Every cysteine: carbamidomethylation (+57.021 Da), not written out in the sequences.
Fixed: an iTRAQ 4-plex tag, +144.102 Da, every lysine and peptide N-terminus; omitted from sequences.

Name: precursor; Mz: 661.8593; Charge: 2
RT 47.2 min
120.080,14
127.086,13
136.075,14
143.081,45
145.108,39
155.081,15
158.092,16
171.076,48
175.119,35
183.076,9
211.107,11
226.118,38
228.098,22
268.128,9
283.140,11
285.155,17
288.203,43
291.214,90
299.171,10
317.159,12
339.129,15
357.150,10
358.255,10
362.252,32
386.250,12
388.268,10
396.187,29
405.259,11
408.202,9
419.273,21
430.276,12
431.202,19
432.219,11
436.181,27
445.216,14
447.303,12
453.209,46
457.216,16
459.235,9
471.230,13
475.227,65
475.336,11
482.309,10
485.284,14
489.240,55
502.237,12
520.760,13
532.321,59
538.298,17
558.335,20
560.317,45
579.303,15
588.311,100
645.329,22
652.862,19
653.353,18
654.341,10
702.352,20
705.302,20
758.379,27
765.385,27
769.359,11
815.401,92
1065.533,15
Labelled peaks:
136.08  immonium Y
145.11  cleaved tag
158.09  y1-NH3+
175.12  y1+
288.20  y2+
430.28  b3+
558.34  b4+
652.86  prec-H2O++
653.35  prec-NH3++
765.39  y6+
1065.53  y9+
Candidate: ITAQGQYELR
Match confidence: high
Modifications: only the fixed ones; Elemental formula: C55[13C]3H95N16[15N]O18; Calculated mass: 1321.7112 Da; Error: -5.4 ppm; From protein: Tenascin (TNC, P24821); Precursor neutral mass: 1321.704 Da; Residues the ladder does not order: T2-A3, G5-E8

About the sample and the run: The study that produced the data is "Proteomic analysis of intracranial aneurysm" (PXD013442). Sample organism: Homo sapiens. Sample conditions: material: brain vessel tissue; groups in itraq mix: control and three intracranial aneurysm subgroups (pooled). Digestion: trypsin. Instrument: LTQ Orbitrap (fragmentation by HCD).